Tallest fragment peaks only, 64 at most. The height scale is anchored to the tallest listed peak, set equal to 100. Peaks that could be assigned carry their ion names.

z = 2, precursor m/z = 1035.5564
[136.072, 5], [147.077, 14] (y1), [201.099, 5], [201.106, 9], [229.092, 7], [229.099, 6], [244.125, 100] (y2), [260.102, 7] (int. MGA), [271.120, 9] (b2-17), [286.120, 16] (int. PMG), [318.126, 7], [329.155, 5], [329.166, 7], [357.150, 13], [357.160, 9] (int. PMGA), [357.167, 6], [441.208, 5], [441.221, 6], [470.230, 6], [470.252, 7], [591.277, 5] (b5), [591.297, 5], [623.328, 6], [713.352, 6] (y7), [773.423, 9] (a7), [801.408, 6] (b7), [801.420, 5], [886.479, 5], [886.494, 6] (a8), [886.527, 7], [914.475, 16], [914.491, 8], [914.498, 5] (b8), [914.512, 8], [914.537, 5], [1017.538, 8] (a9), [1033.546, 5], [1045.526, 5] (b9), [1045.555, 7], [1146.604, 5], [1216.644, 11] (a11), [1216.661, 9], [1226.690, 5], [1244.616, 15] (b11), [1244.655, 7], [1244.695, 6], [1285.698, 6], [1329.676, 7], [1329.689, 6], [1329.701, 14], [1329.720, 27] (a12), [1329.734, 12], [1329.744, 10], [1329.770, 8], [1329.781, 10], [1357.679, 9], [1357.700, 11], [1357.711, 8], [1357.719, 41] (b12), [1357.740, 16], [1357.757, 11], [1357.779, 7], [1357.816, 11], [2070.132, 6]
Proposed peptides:
1. MRMATPLLMQALPMGALPQ - 0.90
Modifications: none
Molecular formula: C90H156N24O23S4
Theoretical neutral mass: 2069.0658 Da
Precursor error: +15.7 ppm
Share of listed intensity explained: 46%
Taxon: Homo sapiens
Precursor neutral mass: 2069.098 Da
Order taken from the database: M1-T5, P6-L7, Q10-A11, P13-L17

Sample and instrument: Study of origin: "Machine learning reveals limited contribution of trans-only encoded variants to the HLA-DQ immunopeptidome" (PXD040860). Organism of origin: Homo sapiens. Recorded for this sample: run type: fraction series; strain: IHW09023; material: HLA-homozygous B lymphoblastoid cells; medium: RPMI with 15% fetal bovine serum and sodium pyruvate; extract: HLA-DQ-bound peptides (SPVL3 antibody affinity eluate); fraction: RP-HPLC fraction 27. No digest: the peptides were measured without adding a protease. Instrument used: TripleTOF 5600.